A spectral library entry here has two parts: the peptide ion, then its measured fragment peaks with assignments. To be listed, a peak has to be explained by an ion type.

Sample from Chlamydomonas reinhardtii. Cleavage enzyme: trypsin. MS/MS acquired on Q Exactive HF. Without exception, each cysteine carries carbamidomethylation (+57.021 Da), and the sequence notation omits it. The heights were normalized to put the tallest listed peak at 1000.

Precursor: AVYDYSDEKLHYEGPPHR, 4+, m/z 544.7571
136.075|185 immonium Y; 143.118|205 a(2)+
175.119|94 y(1)+; 409.227|58 y(3)+
496.740|51 y(8)++; 506.282|66 y(4)+
563.304|189 y(5)+; 675.309|67 y(6)-NH3+
692.343|204 y(6)+; 855.406|530 y(7)+
921.911|145 y(15)++; 992.460|705 y(8)+
1087.532|1000 y(9)-H2O+; 1362.686|296 y(11)+
1564.740|391 y(13)+; 1727.803|407 y(14)+
Est. probability: 99%

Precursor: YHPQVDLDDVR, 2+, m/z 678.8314
175.119|29 y(1)+; 226.118|19 internal-PQ
273.134|42 a(2)+; 274.187|89 y(2)+
301.129|129 b(2)+; 389.214|18 y(3)+
597.297|14 y(10)++; 617.324|55 y(5)+
831.421|154 y(7)+; 1056.531|1000 y(9)+
Est. probability: 99%

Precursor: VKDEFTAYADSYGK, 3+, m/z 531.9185
120.081|172 immonium F; 129.102|177 y(1)-H2O+
130.086|43 y(1)-NH3+; 136.075|406 immonium Y
147.113|67 y(1)+; 204.134|141 y(2)+
350.133|43 internal-YAD; 367.196|181 y(3)+
454.230|468 y(4)+; 493.194|84 internal-DEFT
569.254|724 y(5)+; 640.287|1000 y(6)+
739.327|105 y(13)-NH3++; 791.388|270 b(7)+
803.350|774 y(7)+
Est. probability: 99%

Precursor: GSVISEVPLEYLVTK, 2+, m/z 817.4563
136.076|56 immonium Y; 226.118|84 b(3)-H2O+
244.129|49 b(3)+; 340.187|70 internal-PLE
357.213|42 b(4)+; 460.311|36 y(4)+
503.249|76 internal-PLEY; 555.272|53 b(6)-H2O+
573.287|38 b(6)+; 616.336|152 internal-PLEYL
623.376|46 y(5)+; 715.398|131 internal-PLEYLV
962.556|1000 y(8)+; 1061.615|256 y(9)+
1190.660|188 y(10)+; 1277.691|832 y(11)+
Est. probability: 98%